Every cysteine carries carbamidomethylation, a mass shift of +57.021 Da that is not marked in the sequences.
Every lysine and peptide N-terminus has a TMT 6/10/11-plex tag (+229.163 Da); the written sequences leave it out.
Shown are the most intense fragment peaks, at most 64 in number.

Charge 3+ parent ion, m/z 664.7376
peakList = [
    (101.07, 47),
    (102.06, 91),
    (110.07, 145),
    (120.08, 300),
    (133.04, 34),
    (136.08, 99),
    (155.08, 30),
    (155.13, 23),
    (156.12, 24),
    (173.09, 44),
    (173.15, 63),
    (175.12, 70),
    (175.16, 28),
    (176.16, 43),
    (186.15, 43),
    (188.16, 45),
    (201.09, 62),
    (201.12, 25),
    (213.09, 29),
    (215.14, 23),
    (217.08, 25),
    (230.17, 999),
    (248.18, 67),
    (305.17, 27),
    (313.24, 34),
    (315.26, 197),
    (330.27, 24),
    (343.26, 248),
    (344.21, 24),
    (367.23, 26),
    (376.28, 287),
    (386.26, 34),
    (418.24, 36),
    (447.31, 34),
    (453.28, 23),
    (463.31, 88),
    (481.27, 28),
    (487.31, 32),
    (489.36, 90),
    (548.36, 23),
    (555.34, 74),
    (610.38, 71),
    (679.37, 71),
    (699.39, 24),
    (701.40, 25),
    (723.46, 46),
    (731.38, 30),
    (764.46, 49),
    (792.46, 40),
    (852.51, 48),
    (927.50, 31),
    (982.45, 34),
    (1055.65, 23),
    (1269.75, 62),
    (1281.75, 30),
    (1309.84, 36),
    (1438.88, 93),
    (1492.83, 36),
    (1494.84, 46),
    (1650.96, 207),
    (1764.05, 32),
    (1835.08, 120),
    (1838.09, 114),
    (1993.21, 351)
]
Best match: LPDEKVELFSK
ID confidence: secure, 99%
Runners-up: none in contention
PTMs: only the fixed ones
Monoisotopic mass: 1991.1912 Da
Error: -0.1 ppm
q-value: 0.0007
Taxon: Homo sapiens
Neutral mass: 1991.191 Da
Order not fixed by the main ion series: P2-D3, E4-V6
Fragment annotation:
| m/z | ion |
|---|---|
| 376.28 | y(1) |
| 463.31 | y(2) |
| 610.38 | y(3) |
| 723.46 | y(4) |
| 852.51 | y(5) |
| 343.26 | b(1) |
| 555.34 | b(3) |
| 1269.75 | b(7) |
| 418.24 | y(5)-NH3^2 |
| 315.26 | a(1) |
| 699.39 | internal PDEK |
| 701.40 | internal DEKV |
| 927.50 | internal PDEKVE |
| 102.06 | immonium E |
| 120.08 | immonium F |
| 230.17 | tag ion |

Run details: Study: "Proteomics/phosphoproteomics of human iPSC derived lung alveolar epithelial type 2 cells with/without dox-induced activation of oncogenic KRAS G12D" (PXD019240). Species sampled: Homo sapiens. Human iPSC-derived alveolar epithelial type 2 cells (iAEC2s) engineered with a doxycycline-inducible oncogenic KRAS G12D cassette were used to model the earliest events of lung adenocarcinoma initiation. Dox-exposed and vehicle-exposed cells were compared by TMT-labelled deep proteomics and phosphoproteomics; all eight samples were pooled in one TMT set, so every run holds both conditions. The proteins had been digested by trypsin. Note that the instrument was Q Exactive HF-X. Multiply charged fragments may be listed at their singly charged m/z, since the data were charge-deconvoluted.